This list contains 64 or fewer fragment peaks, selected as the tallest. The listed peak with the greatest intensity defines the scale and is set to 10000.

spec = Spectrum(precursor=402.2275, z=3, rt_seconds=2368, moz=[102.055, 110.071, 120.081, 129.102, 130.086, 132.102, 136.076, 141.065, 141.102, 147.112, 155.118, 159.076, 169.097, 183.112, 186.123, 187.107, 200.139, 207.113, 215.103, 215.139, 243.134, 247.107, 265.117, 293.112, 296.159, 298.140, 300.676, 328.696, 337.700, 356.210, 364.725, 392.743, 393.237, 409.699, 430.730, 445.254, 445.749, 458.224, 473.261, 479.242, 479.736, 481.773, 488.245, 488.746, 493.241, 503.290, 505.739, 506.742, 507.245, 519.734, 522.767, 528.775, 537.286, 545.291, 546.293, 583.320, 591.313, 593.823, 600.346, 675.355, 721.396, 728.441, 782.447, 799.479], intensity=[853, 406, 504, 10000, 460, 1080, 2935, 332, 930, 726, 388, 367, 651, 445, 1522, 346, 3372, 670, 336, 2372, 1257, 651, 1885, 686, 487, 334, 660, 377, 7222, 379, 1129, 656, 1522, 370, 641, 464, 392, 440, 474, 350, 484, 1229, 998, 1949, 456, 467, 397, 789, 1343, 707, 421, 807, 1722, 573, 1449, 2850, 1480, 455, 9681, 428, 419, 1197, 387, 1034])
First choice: IEYAKPTRLN - 99%
Molecular formula: C54H89N15O16
Monoisotopic mass: 1203.6612 Da
Mass error: -0.4 ppm
Bonds covered: 6 of 9
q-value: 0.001
Taxon: Homo sapiens
Observed mass: 1203.661 Da
Peptide ends: one end was not made by the enzyme
Residues whose order the peaks leave open: T7-N10
Peaks accounted for:
mz,ion
102.055,imm(E)
136.076,imm(Y)
215.139,a2+
243.134,b2+
300.676,y5++
356.210,y6-NH3++
364.725,y6++
473.261,y8-NH3++
481.773,y8++
503.290,y4+
537.286,y9-H2O++
546.293,y9++
583.320,y5-NH3+
600.346,y5+
728.441,y6+
782.447,y7-NH3+
799.479,y7+

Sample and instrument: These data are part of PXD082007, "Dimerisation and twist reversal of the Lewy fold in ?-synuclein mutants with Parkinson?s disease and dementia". Sample from Homo sapiens. Experimental condition: material: brain; extract: sarkosyl-insoluble fraction; method: label-free LC-MS/MS, Q Exactive Plus. The protease here was trypsin. Fragmentation: HCD.